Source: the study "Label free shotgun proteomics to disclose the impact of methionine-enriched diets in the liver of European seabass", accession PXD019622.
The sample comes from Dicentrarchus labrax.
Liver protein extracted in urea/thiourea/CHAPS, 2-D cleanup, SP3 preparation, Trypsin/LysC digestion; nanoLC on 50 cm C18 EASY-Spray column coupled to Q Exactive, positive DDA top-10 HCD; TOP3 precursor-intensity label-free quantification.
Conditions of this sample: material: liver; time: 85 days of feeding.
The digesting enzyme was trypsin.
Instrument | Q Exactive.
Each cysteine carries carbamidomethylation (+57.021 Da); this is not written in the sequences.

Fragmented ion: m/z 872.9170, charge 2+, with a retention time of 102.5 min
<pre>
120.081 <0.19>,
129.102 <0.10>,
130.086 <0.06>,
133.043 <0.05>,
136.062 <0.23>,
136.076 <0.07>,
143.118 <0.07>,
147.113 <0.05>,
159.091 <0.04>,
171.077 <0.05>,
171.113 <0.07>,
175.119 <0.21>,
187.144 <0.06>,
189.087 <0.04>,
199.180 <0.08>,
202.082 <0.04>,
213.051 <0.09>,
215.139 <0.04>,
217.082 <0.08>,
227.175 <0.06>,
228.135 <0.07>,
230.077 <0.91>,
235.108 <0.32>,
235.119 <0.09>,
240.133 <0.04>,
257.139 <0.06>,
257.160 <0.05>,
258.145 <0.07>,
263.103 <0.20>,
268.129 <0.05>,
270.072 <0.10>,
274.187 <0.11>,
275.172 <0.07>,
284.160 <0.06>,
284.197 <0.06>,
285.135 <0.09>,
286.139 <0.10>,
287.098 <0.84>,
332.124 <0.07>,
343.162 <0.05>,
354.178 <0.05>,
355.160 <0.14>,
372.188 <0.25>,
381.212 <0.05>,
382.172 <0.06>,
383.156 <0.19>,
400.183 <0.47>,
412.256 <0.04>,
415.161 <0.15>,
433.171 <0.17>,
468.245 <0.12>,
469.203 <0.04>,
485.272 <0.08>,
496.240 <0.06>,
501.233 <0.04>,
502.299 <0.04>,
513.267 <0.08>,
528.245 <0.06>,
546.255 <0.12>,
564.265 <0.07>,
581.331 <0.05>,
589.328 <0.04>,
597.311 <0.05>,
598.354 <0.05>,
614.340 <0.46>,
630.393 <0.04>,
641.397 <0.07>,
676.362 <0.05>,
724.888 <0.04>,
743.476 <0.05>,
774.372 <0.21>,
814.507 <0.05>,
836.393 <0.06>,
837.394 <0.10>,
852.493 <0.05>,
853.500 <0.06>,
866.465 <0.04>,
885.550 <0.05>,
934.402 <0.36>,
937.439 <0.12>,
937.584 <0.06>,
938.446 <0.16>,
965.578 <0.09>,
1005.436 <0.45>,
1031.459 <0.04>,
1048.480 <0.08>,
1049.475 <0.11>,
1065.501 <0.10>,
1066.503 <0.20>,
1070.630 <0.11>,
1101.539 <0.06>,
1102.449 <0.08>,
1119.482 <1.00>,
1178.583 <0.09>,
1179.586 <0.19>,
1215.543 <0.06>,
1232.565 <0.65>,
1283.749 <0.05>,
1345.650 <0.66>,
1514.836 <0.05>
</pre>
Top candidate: NDGILLNACCPGWVR
Confidence: firm
Modified residues: only the fixed ones; Elemental formula: C74H117N23O22S2; Error: +0.5 ppm; Bond coverage: 11 of 14; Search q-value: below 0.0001; Protein match: carbonyl reductase (NADPH) (cbr1, A0A1L2DSA5); Location: 216-230; Species: Dicentrarchus labrax; Neutral mass: 1743.819 Da
Assignments: 175.119 y(1); 274.187 y(2); 614.340 y(5); 774.372 y(6); 934.402 y(7); 1005.436 y(8); 1119.482 y(9); 1232.565 y(10); 1345.650 y(11); 230.077 b(2); 287.098 b(3); 400.183 b(4); 513.267 b(5); 257.160 y(2)-NH3; 597.311 y(5)-NH3; 1102.449 y(9)-NH3; 1215.543 y(10)-NH3; 213.051 b(2)-NH3; 270.072 b(3)-NH3; 382.172 b(4)-H2O; 383.156 b(4)-NH3; 496.240 b(5)-NH3; 202.082 a(2); 372.188 a(4); 485.272 a(5); 143.118 internal GI-CO; 171.113 internal GI; 199.180 internal IL-CO; 227.175 internal IL; 228.135 internal LN; 284.197 internal GIL; 286.139 internal DGI; 412.256 internal LLNA; 133.043 immonium C(cam); 159.091 immonium W